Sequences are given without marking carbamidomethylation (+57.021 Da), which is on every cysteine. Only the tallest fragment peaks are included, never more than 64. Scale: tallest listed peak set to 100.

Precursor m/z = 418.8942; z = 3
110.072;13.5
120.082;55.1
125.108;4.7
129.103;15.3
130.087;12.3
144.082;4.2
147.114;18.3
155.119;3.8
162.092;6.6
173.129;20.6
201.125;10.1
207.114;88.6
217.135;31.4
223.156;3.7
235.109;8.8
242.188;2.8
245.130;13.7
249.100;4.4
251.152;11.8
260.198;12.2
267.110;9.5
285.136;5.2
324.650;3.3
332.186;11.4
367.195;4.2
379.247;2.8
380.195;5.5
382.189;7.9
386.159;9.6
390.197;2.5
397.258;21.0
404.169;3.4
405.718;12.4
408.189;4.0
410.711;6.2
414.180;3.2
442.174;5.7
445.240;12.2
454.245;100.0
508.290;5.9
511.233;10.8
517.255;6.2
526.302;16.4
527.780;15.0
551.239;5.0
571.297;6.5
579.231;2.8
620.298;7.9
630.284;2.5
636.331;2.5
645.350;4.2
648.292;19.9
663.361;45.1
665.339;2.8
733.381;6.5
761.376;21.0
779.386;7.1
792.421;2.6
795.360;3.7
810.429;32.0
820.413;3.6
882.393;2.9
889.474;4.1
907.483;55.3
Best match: LSFPFHEHLK (0.99)
Chemical formula: C61H87N15O14; Precursor mass error: +4.0 ppm; From protein: Endoribonuclease YbeY (YBEY, P58557); Taxon: Homo sapiens; Neutral mass: 1253.661 Da; Order not shown by the fragments: none
Explained peaks:
110.072;13.5 = Imm-H
120.082;55.1 = Imm-F
125.108;4.7 = none
129.103;15.3 = y1-H2O
130.087;12.3 = y1-NH3
144.082;4.2 = none
147.114;18.3 = y1
155.119;3.8 = none
162.092;6.6 = none
173.129;20.6 = a2
201.125;10.1 = b2
207.114;88.6 = SF-CO internal
217.135;31.4 = FP-CO internal
223.156;3.7 = HL-CO internal
235.109;8.8 = SF internal
242.188;2.8 = y2-H2O
245.130;13.7 = FP internal
249.100;4.4 = HE-H2O internal
251.152;11.8 = HL internal
260.198;12.2 = y2
267.110;9.5 = HE internal
285.136;5.2 = FH internal
324.650;3.3 = none
332.186;11.4 = y5(2+)
367.195;4.2 = none
379.247;2.8 = y3-H2O
380.195;5.5 = EHL internal
382.189;7.9 = PFH internal
386.159;9.6 = HEH-H2O internal
390.197;2.5 = none
397.258;21.0 = y3
404.169;3.4 = HEH internal
405.718;12.4 = y6(2+)
408.189;4.0 = none
410.711;6.2 = none
414.180;3.2 = FHE internal
442.174;5.7 = none
445.240;12.2 = none
454.245;100.0 = y7(2+)
508.290;5.9 = y4-H2O
511.233;10.8 = PFHE internal
517.255;6.2 = HEHL internal
526.302;16.4 = y4
527.780;15.0 = y8(2+)
551.239;5.0 = FHEH internal
571.297;6.5 = y9(2+)
579.231;2.8 = none
620.298;7.9 = none
630.284;2.5 = none
636.331;2.5 = none
645.350;4.2 = y5-H2O
648.292;19.9 = PFHEH internal
663.361;45.1 = y5
665.339;2.8 = none
733.381;6.5 = none
761.376;21.0 = PFHEHL internal
779.386;7.1 = none
792.421;2.6 = y6-H2O
795.360;3.7 = none
810.429;32.0 = y6
820.413;3.6 = none
882.393;2.9 = none
889.474;4.1 = y7-H2O
907.483;55.3 = y7

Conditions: The sample derives from Homo sapiens. The experiment used HCD for fragmentation.